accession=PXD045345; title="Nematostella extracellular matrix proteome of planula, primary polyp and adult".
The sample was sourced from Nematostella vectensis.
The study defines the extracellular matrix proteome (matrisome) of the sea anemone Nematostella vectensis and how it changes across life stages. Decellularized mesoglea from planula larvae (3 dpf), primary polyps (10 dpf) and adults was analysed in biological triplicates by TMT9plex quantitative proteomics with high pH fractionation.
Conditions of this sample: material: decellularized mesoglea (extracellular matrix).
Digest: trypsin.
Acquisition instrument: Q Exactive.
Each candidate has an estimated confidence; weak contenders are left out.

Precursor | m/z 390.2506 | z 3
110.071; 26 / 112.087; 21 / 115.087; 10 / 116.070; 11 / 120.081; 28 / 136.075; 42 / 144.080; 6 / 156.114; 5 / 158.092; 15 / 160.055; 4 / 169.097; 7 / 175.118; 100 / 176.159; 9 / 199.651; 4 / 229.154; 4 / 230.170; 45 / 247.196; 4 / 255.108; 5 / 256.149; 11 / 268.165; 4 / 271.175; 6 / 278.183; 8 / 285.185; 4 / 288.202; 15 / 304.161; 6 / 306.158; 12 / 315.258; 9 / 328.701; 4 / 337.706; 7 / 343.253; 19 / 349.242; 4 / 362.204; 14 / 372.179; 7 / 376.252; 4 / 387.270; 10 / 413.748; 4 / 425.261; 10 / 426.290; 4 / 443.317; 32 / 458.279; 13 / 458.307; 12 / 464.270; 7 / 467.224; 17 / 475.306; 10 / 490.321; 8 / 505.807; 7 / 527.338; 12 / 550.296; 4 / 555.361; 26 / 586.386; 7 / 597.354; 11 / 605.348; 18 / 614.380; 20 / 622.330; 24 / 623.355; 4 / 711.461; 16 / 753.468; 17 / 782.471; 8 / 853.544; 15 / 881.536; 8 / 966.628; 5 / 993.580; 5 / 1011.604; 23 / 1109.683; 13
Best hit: [+229.1629]-LDRPAVLR
How sure: 99%
Modifications: a TMT 6/10/11-plex tag on the N-terminus
Calculated monoisotopic mass: 1167.7291 Da
Matched intensity: 46%
Backbone bonds with an ion: 7 of 7
Taxon: Nematostella vectensis
Residues the ladder does not order: none
Marked peaks: {"175.118": "y1 +R", "288.202": "y2 +L", "387.270": "y3 +V", "458.307": "y4 +A", "555.361": "y5 +P", "278.183": "y5²⁺", "711.461": "y6 +R", "413.748": "y7²⁺ +D", "343.253": "b1 +[+229.1629]-L", "458.279": "b2 +D", "614.380": "b3 +R", "782.471": "b5 +PA", "881.536": "b6 +V", "158.092": "y1-NH3", "271.175": "y2-NH3", "597.354": "b3-NH3", "315.258": "a1", "586.386": "a3", "853.544": "a6", "268.165": "PAV internal", "112.087": "imm R-NH3", "230.170": "whole tag"}